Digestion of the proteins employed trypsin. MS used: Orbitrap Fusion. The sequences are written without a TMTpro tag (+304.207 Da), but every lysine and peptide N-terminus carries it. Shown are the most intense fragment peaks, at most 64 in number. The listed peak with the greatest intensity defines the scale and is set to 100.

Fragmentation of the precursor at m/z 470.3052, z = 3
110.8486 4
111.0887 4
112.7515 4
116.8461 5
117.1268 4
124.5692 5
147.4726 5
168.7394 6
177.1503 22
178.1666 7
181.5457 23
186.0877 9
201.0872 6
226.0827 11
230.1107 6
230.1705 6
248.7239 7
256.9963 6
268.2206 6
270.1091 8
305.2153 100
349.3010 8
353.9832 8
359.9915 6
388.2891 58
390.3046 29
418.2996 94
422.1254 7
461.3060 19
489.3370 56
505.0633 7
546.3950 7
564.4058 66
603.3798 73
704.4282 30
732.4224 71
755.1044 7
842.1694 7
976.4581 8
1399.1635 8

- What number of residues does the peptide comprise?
  Its length is 7 residues.

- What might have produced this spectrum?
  {"IANELKL": 0.90}

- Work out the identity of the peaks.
  m/z 186.0877: internal-AN
m/z 305.2153: whole tag
m/z 390.3046: a1
m/z 418.2996: b1
m/z 489.3370: b2
m/z 546.3950: y2-18
m/z 564.4058: y2
m/z 603.3798: b3
m/z 704.4282: a4
m/z 732.4224: b4

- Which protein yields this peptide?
  Serine/threonine-protein kinase MARK1 (Mark1, Q8VHJ5), residues 789 to 795 (not unique: other genes encoding it, 3).